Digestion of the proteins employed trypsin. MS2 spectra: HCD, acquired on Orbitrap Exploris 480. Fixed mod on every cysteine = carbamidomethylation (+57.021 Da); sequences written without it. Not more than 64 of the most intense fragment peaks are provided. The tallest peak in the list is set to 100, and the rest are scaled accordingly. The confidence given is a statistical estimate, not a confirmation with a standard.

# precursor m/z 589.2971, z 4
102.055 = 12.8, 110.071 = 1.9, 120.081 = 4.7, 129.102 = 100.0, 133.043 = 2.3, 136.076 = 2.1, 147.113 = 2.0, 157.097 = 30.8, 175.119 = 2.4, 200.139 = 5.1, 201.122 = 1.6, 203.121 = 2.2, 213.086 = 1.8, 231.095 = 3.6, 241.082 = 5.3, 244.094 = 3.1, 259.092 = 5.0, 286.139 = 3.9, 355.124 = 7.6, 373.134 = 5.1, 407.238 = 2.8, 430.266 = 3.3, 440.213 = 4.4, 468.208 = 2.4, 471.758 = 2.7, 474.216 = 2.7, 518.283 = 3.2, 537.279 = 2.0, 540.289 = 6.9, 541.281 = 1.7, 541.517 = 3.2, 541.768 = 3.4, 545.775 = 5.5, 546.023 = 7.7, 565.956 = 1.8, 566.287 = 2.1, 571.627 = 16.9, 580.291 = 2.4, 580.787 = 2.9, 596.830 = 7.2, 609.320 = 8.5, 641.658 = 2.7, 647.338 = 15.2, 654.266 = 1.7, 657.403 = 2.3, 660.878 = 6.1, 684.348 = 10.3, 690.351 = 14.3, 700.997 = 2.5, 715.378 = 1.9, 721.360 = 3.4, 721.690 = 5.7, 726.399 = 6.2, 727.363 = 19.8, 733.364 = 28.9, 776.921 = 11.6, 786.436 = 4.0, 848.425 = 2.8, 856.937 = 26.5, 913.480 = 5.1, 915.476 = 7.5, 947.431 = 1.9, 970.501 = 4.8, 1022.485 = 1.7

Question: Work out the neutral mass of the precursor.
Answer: 2353.159 Da, i.e. (m/z − 1.00728) × 4.

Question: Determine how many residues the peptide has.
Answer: 20 residues.

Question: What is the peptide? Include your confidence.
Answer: GVEENICTMKLHENIARPSR
Probability: 99%
Close rivals: nothing close

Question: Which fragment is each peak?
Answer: 175.119: y1; 407.238: y7++; 471.758: y8++; 540.289: y9++; 596.830: y10++; 660.878: y11++; 726.399: y12++; 776.921: y13++; 518.283: y13+++; 856.937: y14++; 571.627: y14+++; 913.480: y15++; 609.320: y15+++; 970.501: y16++; 647.338: y16+++; 690.351: y17+++; 733.364: y18+++; 157.097: b2; 286.139: b3; 727.363: b19+++; 848.425: y14-NH3++; 129.102: a2; 231.095: internal-EE-CO; 241.082: internal-EE-H2O; 244.094: internal-EN; 259.092: internal-EE; 355.124: internal-EEN-H2O; 373.134: internal-EEN; 102.055: Imm-E; 110.071: Imm-H; 133.043: Imm-C(cam)

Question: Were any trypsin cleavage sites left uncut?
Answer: After K10; 1 in total.

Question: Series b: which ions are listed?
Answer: b2, b3 and b19.